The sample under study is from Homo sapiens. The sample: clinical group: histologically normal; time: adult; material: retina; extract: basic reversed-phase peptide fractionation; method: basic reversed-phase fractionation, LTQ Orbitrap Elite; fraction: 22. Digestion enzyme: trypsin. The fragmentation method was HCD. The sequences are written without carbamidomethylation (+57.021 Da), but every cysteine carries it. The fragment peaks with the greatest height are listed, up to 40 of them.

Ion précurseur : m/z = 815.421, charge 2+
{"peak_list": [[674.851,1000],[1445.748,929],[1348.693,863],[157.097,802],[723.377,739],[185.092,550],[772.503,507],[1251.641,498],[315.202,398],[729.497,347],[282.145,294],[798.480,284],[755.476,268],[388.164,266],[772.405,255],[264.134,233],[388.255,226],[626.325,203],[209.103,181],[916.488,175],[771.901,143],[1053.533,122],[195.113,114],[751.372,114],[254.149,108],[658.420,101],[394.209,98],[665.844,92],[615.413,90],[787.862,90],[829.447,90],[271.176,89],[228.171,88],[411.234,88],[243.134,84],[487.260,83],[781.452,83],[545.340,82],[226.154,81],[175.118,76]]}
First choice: SPPPPTHSTQLGAPSR, secure
Mods: none; Elemental formula: C70H112N22O23; Taxon: Homo sapiens; Observed mass: 1628.827 Da; Order not fixed by the main ion series: P5-T6, T9-L11, G12-S15
Peak assignments: a2 at 157.097, y1 at 175.118, b2 at 185.092, internal-PP at 195.113, a3 at 254.149, b3-H2O at 264.134, b3 at 282.145, y5 at 487.260, y12^2 at 626.325, y13-H2O^2 at 665.844, y13^2 at 674.851, y14^2 at 723.377, y15^2 at 771.901, y15^2 13C at 772.405, y8 at 829.447, y9 at 916.488, y10 at 1053.533, y12 at 1251.641, y13 at 1348.693, y14 at 1445.748